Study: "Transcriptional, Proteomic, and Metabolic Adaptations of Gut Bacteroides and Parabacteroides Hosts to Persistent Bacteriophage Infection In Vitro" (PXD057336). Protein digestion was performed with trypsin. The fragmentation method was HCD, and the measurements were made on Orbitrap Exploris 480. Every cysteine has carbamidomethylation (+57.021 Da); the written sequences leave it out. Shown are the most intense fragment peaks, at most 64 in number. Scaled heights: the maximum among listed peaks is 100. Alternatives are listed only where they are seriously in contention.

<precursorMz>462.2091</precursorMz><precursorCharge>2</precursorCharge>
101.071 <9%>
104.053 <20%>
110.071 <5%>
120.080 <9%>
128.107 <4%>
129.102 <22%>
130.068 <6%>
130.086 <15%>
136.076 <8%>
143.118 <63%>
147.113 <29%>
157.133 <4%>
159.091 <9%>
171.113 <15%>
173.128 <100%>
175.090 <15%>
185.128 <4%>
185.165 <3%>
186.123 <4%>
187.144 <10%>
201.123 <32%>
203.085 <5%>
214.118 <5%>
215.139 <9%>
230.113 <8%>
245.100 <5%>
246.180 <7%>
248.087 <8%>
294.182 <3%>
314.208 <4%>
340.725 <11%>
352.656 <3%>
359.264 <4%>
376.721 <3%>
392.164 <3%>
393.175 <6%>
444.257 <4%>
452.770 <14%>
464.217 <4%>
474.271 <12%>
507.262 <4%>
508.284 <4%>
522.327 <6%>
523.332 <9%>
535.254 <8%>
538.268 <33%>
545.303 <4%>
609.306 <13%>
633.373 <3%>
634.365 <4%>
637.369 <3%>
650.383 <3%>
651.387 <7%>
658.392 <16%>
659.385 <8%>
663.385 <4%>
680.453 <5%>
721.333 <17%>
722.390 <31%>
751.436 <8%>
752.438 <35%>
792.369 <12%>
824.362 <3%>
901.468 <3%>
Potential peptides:
  MAWADAMK: 99%
Mods: none
Mass error: -0.5 ppm
Cleavages seen: 5 of 7
Organism: Bacteroides intestinalis
Neutral mass: 922.404 Da
Stretches of unproven order: D5-M7
Fragment ions:
- y1, 147.113
- y1-H2O, 129.102
- M immonium, 104.053
- y6, 721.333
- a2, 175.090
- y1-NH3, 130.086
- y7, 792.369
- W immonium, 159.091
- y5, 535.254
- b2, 203.085
- y4, 464.217
- y6-NH3^2, 352.656
Probably mixed in: GLTQYLVK/2 at m/z 461.27, with b2 171.113, y2 246.180, y3 359.264, y4 522.327, y5 650.383, y6 751.436